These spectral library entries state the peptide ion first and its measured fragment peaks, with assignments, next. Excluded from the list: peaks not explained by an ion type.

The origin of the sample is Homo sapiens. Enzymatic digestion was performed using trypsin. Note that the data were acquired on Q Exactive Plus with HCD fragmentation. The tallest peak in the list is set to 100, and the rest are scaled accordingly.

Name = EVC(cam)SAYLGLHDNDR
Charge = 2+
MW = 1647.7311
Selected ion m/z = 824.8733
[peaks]
• 133.043, 48 (immonium C(cam))
• 175.119, 29 (y1)
• 201.123, 44 (a2)
• 229.118, 16 (b2)
• 248.070, 9 (C(cam)S internal)
• 301.097, 14 (C(cam)SA-H2O internal)
• 319.107, 18 (C(cam)SA internal)
• 371.139, 28 (b3-H2O)
• 389.149, 21 (b3)
• 404.189, 30 (y3)
• 458.170, 12 (b4-H2O)
• 470.237, 9 (y8^2+)
• 482.167, 11 (C(cam)SAY internal)
• 519.216, 31 (y4)
• 529.206, 32 (b5-H2O)
• 547.217, 12 (b5)
• 551.767, 14 (y9^2+)
• 587.284, 10 (y10^2+)
• 630.800, 9 (y11^2+)
• 656.275, 64 (y5)
• 692.269, 11 (b6-H2O)
• 702.305, 11 (y12-NH3^2+)
• 710.275, 13 (b6)
• 710.817, 72 (y12^2+)
• 760.352, 11 (y13^2+)
• 769.357, 27 (y6)
• 815.867, 56 (prec-H2O^2+)
• 939.465, 97 (y8)
• 1102.527, 100 (y9)
• 1173.563, 47 (y10)
• 1260.595, 61 (y11)
• 1420.628, 33 (y12)
Confidence: 99%